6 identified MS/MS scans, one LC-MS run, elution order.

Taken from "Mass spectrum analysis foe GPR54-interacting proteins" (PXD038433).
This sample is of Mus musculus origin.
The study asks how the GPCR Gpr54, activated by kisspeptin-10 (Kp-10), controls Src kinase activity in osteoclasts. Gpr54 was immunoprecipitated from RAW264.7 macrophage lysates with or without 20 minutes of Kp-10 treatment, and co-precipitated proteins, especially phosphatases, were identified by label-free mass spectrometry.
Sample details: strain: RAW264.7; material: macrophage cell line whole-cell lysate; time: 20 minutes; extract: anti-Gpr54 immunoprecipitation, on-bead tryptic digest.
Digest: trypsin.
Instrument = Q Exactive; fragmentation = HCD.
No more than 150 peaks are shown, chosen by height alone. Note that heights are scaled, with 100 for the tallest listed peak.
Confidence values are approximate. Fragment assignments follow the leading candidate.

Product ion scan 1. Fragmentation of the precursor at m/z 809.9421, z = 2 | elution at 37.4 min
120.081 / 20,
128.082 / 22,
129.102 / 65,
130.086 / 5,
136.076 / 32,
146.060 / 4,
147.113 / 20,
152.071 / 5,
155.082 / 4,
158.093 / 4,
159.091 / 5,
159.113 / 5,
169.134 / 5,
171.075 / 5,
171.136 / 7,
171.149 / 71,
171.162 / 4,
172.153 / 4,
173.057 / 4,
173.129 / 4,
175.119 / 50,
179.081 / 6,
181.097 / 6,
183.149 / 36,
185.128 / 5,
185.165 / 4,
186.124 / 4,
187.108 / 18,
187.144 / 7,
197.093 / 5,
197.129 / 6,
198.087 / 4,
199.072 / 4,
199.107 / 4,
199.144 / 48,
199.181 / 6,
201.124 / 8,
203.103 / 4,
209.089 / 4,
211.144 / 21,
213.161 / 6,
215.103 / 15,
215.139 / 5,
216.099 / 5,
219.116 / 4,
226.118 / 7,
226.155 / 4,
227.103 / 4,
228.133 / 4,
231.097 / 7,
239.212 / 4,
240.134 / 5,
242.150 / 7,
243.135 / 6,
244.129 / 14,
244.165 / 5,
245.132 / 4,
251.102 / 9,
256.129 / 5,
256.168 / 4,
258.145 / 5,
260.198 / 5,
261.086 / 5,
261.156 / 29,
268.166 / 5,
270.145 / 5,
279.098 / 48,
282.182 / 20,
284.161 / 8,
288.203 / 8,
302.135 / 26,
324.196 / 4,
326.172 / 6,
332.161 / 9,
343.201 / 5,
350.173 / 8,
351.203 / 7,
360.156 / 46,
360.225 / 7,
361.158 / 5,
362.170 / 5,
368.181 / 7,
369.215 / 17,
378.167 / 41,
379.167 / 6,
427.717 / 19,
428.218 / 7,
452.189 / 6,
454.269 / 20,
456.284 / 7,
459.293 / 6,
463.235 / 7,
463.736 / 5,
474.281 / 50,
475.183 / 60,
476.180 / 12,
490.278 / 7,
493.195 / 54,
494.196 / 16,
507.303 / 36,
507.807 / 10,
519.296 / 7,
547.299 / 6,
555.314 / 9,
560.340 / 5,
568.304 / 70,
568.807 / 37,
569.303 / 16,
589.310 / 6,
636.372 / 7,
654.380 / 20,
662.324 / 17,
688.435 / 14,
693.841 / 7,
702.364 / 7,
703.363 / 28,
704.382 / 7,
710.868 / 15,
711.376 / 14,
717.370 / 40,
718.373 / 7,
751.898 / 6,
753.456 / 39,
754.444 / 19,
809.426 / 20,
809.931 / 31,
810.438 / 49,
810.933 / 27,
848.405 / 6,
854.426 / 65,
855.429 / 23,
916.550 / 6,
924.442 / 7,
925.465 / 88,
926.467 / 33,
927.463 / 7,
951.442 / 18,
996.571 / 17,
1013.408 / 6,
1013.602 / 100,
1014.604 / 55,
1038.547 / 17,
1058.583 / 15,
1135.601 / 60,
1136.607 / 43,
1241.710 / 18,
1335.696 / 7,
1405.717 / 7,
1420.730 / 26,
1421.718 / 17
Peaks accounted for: y1-H2O (129.102) | y1-NH3 (130.086) | immonium Y (136.076) | y1 (147.113) | y2-NH3 (244.129) | y2-NH3+i (245.132) | a2 (251.102) | b2-H2O (261.086) | y2 (261.156) | b2 (279.098) | int SVD (302.135) | int DIP (326.172) | y3-NH3 (343.201) | a3 (350.173) | b3-H2O (360.156) | y3 (360.225) | b3-H2O+i (361.158) | b3 (378.167) | b3+i (379.167) | int PLDK (454.269) | y4 (459.293) | b4-H2O (475.183) | b4 (493.195) | b4+i (494.196) | y9²⁺ (507.303) | y9²⁺+i (507.807) | int PLDKT (555.314) | y5 (560.340) | int PLDKTV (654.380) | y6 (688.435) | y8 (916.550) | y9-NH3 (996.571) | y9 (1013.602) | y9+i (1014.604) | y11 (1241.710)
Sequence: [+27.9949]-YSVDIPLDKTVVNK (85%)

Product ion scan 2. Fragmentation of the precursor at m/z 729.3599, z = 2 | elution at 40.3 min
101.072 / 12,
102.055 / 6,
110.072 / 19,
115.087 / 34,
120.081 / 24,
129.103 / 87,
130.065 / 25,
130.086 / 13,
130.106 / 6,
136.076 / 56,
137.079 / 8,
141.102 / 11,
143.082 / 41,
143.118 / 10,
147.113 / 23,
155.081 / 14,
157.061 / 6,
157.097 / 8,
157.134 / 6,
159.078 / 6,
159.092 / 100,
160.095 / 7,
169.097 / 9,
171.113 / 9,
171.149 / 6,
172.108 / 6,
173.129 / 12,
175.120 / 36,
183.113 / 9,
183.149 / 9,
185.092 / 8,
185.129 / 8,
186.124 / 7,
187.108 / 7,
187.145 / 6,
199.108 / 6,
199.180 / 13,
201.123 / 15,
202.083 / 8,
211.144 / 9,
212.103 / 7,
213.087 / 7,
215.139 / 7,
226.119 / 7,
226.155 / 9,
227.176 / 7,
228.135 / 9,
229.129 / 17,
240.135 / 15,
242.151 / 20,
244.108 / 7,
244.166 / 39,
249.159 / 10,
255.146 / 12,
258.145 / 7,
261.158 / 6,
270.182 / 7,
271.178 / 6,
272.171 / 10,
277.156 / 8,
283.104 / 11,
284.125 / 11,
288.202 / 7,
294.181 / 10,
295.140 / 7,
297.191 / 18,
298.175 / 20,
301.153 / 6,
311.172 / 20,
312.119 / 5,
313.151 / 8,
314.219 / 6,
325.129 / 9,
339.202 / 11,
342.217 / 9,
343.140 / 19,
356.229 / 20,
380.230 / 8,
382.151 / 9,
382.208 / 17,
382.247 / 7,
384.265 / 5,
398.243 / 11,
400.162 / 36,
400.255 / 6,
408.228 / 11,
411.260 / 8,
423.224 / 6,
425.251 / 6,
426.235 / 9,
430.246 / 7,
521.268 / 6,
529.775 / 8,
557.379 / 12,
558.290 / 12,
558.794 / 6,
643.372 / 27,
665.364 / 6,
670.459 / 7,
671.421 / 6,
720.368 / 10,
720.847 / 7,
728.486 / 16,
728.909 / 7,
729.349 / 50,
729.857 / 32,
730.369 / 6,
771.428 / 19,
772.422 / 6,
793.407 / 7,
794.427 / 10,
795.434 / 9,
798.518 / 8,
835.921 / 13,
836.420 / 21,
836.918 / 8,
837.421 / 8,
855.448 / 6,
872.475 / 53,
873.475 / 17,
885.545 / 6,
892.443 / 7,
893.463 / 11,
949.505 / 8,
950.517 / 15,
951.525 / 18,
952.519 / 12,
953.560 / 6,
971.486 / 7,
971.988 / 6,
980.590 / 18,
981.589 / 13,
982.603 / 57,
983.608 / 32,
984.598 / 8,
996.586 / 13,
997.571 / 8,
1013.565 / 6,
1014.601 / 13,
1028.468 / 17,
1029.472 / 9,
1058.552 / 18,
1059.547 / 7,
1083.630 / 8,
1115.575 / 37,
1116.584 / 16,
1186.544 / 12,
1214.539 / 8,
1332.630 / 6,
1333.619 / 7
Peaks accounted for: immonium Q (101.072) | y1-H2O (129.103) | y1-NH3 (130.086) | y1-H2O+i (130.106) | y1 (147.113) | b1 (157.061) | immonium W (159.092) | immonium W+i (160.095) | y2-H2O (226.155) | y2 (244.166) | b2-H2O (325.129) | b2 (343.140) | b3-H2O (382.151) | b3 (400.162) | y3 (430.246) | y8-NH3²⁺ (521.268) | y8²⁺ (529.775) | y9²⁺ (558.290) | y9²⁺+i (558.794) | y5 (643.372) | precursor-NH3²⁺ (720.847) | y6 (771.428) | y7-NH3 (855.448) | y7 (872.475) | y7+i (873.475) | b8 (1028.468) | b8+i (1029.472) | y8 (1058.552) | y8+i (1059.547) | y9 (1115.575) | y9+i (1116.584) | b9 (1214.539)
Sequence: [+27.9949]-QWGWTQGRWPK (90%)

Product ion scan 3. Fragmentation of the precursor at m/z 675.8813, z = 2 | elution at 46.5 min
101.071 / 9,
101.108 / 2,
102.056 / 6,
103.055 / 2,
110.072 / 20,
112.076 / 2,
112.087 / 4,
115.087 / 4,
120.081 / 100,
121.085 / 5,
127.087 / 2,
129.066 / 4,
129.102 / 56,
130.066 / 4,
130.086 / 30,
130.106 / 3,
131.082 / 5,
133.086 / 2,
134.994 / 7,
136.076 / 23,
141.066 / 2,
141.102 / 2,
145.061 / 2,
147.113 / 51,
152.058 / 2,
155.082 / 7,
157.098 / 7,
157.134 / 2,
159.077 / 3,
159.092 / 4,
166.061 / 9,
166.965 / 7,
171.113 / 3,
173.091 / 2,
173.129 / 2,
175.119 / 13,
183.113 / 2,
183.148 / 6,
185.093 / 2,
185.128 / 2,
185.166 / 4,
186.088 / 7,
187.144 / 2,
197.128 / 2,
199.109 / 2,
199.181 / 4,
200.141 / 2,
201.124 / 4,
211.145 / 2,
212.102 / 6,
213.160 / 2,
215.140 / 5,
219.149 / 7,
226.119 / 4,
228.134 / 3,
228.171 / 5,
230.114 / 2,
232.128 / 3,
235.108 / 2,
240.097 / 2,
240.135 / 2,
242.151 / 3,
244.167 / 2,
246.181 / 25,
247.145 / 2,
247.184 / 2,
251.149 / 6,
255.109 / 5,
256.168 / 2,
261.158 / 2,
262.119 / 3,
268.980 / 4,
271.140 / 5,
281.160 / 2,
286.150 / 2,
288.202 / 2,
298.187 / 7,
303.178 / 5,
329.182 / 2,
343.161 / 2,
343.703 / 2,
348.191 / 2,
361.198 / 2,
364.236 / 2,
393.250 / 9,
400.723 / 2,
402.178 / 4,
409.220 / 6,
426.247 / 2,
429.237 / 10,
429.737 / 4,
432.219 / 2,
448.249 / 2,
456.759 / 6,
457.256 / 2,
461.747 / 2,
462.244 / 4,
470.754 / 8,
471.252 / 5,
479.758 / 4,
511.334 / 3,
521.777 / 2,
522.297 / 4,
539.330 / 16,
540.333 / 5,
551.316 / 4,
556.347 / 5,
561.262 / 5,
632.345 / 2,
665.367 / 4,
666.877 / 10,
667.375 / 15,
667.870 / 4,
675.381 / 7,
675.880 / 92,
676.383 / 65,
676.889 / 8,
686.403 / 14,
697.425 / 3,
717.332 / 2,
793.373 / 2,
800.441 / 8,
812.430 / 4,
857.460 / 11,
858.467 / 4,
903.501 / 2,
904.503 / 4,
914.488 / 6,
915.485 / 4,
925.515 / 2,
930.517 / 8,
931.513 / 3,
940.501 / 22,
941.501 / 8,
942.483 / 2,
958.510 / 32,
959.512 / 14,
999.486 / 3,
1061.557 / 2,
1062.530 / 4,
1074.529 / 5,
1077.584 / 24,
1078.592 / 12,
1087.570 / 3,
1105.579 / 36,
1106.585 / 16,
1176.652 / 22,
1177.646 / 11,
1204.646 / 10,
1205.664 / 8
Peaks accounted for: immonium Q (101.071) | immonium K (101.108) | immonium R-NH3 (112.087) | immonium F (120.081) | immonium F+i (121.085) | y1-H2O (129.102) | y1-NH3 (130.086) | y1-H2O+i (130.106) | int GT-CO (131.082) | int GT-H2O (141.066) | y1 (147.113) | int GT (159.077) | int FV-CO (219.149) | y2-H2O (228.171) | int QI (242.151) | y2 (246.181) | int FV (247.145) | y2+i (247.184) | int IF (261.158) | int FN (262.119) | b2-NH3 (281.160) | b2 (298.187) | b5²⁺ (343.703) | int TFV (348.191) | y3 (393.250) | b6²⁺ (400.723) | b3-NH3 (409.220) | b3 (426.247) | b7²⁺ (429.237) | b7²⁺+i (429.737) | b8-H2O²⁺ (470.754) | b8-H2O²⁺+i (471.252) | b8²⁺ (479.758) | a4 (511.334) | b4 (539.330) | b4+i (540.333) | y5 (551.316) | y6 (665.367) | precursor-H2O²⁺ (666.877) | precursor-H2O²⁺+i (667.375) | precursor²⁺ (675.880) | precursor²⁺+i (676.383) | precursor²⁺+2i (676.889) | b5 (686.403) | b6 (800.441) | y7 (812.430) | b7 (857.460) | b7+i (858.467) | y8 (925.515) | a8 (930.517) | a8+i (931.513) | b8-H2O (940.501) | b8-H2O+i (941.501) | b8 (958.510) | b8+i (959.512) | a9 (1077.584) | a9+i (1078.592) | b9-H2O (1087.570) | b9 (1105.579) | b9+i (1106.585) | a10 (1176.652) | a10+i (1177.646) | b10 (1204.646)
Sequence: [+27.9949]-LRQIFNGTFVK (85%)

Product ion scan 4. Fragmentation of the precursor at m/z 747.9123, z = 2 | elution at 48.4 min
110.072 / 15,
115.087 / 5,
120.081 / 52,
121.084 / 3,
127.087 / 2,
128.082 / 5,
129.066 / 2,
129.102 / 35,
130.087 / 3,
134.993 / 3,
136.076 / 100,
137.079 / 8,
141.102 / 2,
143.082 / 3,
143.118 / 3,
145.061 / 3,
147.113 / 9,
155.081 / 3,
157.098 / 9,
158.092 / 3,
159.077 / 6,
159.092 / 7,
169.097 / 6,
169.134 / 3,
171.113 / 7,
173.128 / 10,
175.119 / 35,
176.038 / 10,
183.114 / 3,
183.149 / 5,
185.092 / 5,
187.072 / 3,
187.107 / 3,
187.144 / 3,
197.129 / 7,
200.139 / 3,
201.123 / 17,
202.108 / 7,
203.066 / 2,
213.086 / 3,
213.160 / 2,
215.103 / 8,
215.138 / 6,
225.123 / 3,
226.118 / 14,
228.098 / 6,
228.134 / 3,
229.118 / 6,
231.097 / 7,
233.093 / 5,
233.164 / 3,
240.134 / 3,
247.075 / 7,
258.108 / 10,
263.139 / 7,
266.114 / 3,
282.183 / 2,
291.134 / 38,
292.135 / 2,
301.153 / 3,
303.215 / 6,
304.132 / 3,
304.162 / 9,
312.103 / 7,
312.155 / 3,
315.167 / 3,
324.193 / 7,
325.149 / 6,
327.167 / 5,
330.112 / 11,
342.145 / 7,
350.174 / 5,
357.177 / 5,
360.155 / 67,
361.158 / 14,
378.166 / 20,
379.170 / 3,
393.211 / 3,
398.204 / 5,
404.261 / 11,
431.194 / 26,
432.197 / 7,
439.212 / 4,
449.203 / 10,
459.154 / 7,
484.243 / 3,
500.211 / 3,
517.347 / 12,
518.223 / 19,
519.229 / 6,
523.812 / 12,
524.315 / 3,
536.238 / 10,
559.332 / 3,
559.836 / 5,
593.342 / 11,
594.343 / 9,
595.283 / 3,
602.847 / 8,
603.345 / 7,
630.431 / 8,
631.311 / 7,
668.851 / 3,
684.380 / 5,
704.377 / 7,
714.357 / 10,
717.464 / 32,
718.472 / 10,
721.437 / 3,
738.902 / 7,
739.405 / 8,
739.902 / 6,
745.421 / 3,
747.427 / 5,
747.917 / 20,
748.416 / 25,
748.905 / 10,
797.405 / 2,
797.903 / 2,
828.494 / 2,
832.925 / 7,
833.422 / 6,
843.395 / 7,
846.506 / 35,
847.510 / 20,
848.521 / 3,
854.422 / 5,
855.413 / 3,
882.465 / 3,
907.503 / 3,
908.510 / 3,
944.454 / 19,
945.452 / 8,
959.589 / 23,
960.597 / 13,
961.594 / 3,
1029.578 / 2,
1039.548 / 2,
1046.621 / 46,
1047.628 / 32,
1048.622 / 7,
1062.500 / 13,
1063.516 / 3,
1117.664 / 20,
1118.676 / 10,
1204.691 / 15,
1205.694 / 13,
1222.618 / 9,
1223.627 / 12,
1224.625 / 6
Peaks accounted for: immonium Y (136.076) | immonium Y+i (137.079) | y1-NH3 (158.092) | int SA (159.077) | int SL-CO (173.128) | y1 (175.119) | int SL-H2O (183.114) | int LT-CO (187.144) | int LT-H2O (197.129) | int SL (201.123) | int LT (215.138) | a2 (263.139) | b2 (291.134) | b2+i (292.135) | y2 (303.215) | a3 (350.174) | b3-H2O (360.155) | b3-H2O+i (361.158) | b3 (378.166) | b3+i (379.170) | y3 (404.261) | b4-H2O (431.194) | b4-H2O+i (432.197) | b4 (449.203) | y4 (517.347) | b5-H2O (518.223) | b5-H2O+i (519.229) | y9²⁺ (523.812) | y9²⁺+i (524.315) | b5 (536.238) | y10²⁺ (559.332) | y11²⁺ (602.847) | y11²⁺+i (603.345) | y5 (630.431) | b6-H2O (631.311) | y12²⁺ (684.380) | y6 (717.464) | y6+i (718.472) | precursor-H2O²⁺ (738.902) | precursor-NH3²⁺ (739.405) | precursor-NH3²⁺+i (739.902) | precursor²⁺ (747.917) | precursor²⁺+i (748.416) | y7-H2O (828.494) | y7 (846.506) | y7+i (847.510) | y8 (959.589) | y8+i (960.597) | y8+2i (961.594) | y9 (1046.621) | y9+i (1047.628) | y10 (1117.664) | y10+i (1118.676) | y11 (1204.691) | y11+i (1205.694)
Sequence: [+27.9949]-VYSASLESLLTKR (85%)

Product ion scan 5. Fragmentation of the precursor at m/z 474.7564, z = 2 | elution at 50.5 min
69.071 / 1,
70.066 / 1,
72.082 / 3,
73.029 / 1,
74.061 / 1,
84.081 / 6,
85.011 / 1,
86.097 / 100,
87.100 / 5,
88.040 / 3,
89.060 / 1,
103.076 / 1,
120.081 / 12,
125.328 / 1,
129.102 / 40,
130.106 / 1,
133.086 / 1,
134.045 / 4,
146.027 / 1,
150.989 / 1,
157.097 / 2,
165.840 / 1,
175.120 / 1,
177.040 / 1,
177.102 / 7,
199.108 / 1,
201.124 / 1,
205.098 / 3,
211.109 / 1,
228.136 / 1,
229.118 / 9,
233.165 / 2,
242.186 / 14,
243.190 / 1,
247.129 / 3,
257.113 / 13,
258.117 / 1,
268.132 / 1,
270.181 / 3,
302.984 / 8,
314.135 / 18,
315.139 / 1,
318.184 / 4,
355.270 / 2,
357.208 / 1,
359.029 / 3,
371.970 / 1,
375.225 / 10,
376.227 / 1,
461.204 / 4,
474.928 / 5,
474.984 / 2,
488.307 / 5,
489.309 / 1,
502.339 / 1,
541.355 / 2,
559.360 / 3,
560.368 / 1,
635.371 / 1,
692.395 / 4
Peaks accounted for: immonium K-NH3 (84.081) | immonium L/I (86.097) | immonium L/I+i (87.100) | immonium D (88.040) | immonium F (120.081) | y1 (134.045) | int GF-CO (177.102) | int GF (205.098) | a2 (229.118) | int IK (242.186) | int IK+i (243.190) | y2 (247.129) | b2 (257.113) | b2+i (258.117) | b3 (314.135) | b3+i (315.139) | int IGF (318.184) | int IKL (355.270) | y3-H2O (357.208) | y3 (375.225) | y3+i (376.227) | b4 (461.204) | y4 (488.307) | y4+i (489.309) | int FIKL (502.339) | y5 (635.371) | y6 (692.395)
Sequence: [+27.9949]-DIGFIKLD (90%)

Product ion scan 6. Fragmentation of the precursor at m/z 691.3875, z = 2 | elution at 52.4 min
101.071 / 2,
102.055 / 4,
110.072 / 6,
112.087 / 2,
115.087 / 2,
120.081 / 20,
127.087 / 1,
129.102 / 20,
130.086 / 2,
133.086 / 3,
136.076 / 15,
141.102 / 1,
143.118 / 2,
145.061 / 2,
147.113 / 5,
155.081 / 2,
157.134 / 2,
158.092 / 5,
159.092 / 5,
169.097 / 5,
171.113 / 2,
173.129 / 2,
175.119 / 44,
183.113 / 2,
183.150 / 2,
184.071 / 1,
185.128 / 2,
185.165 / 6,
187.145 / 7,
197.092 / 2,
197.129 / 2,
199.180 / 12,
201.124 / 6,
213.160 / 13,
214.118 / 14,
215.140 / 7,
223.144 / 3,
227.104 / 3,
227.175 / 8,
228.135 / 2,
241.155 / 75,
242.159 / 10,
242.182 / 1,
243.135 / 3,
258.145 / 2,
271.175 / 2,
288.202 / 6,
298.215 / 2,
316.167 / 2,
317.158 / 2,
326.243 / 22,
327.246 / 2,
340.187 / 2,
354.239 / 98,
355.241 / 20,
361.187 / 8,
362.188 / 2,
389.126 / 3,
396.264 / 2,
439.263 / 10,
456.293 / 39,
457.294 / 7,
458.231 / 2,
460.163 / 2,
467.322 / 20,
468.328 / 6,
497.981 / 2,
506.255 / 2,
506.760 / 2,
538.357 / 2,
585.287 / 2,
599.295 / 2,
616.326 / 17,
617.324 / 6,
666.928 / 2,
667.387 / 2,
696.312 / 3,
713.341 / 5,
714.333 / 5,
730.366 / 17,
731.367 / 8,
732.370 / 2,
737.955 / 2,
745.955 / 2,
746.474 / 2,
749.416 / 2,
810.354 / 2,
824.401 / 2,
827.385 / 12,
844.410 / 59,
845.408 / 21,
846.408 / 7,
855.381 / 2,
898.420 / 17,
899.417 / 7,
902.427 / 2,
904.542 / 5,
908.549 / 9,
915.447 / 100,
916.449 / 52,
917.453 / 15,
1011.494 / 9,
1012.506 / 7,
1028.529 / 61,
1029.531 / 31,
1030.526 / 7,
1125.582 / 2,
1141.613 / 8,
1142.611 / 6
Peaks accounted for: immonium R-NH3 (112.087) | int PA-CO (141.102) | int LA-CO (157.134) | y1-NH3 (158.092) | int PA (169.097) | y1 (175.119) | int LA (185.128) | int IL-CO (199.180) | a2 (213.160) | b2-H2O (223.144) | int IL (227.175) | b2 (241.155) | b2+i (242.159) | y2-NH3 (271.175) | y2 (288.202) | int ILA (298.215) | a3 (326.243) | a3+i (327.246) | b3 (354.239) | b3+i (355.241) | int NNC[+57.0215] (389.126) | y4-NH3 (439.263) | y4 (456.293) | y4+i (457.294) | y8²⁺ (458.231) | int ANNC[+57.0215] (460.163) | b4 (467.322) | b4+i (468.328) | y9-NH3²⁺ (506.255) | y9-NH3²⁺+i (506.760) | b5 (538.357) | y5-NH3 (599.295) | y5 (616.326) | y5+i (617.324) | y6-NH3 (713.341) | y6 (730.366) | y6+i (731.367) | y6+2i (732.370) | b7-NH3 (749.416) | y7-NH3 (827.385) | y7 (844.410) | y7+i (845.408) | y7+2i (846.408) | y8-NH3 (898.420) | y8-NH3+i (899.417) | y8 (915.447) | y8+i (916.449) | y8+2i (917.453) | y9 (1028.529) | y9+i (1029.531) | y9+2i (1030.526) | y10 (1141.613) | y10+i (1142.611)
Sequence: [+27.9949]-LVILANNC[+57.0215]PALR (90%)